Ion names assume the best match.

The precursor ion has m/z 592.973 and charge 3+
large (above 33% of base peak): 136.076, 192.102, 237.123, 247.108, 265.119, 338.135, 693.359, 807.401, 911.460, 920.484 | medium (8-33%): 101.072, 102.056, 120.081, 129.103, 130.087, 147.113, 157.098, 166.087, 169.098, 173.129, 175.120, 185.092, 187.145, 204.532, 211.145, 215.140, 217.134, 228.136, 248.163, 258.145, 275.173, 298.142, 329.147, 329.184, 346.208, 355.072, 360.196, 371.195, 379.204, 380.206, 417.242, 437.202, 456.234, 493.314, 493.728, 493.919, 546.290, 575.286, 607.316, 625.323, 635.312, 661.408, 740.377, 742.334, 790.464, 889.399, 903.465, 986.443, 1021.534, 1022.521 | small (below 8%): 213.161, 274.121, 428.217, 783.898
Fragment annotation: Imm-Q 101.072; Imm-E 102.056; y(1)-H2O 129.103; y(1)-NH3 130.087; y(1) 147.113; b(2) 211.145; y(8)++ 456.234; y(13)+++ 493.919; b(6)-H2O 607.316; b(6) 625.323; y(13)++ 740.377; y(14)++ 783.898; b(15)-NH3++ 807.401; y(8) 911.460
Peptide: IPSPETLQPDTHNISK, very likely
Mods: none; Elemental formula: C77H125N21O27; Matched intensity: 22%; From protein: Isoform 6 of Titin (TTN, Q8WZ42-6); Observed mass: 1775.897 Da
Probably co-isolated: YTLNFEAAQK, charge 2, m/z 592.80; its peaks: b(2) 265.119; y(2) 275.173; y(3) 346.208; y(5) 546.290; y(6) 693.359; y(8) 920.484; y(9) 1021.534

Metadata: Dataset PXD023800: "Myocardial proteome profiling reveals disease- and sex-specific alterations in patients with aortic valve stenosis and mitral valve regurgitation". Taxonomy: Homo sapiens. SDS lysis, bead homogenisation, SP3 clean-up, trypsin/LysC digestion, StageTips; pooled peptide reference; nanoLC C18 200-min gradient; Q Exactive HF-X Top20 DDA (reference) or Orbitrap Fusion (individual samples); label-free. Experimental condition: run type: pooled QC; method: Q Exactive HF-X, label-free data-dependent acquisition, unfractionated. The proteins were cleaved with trypsin. Fragmentation was carried out by HCD.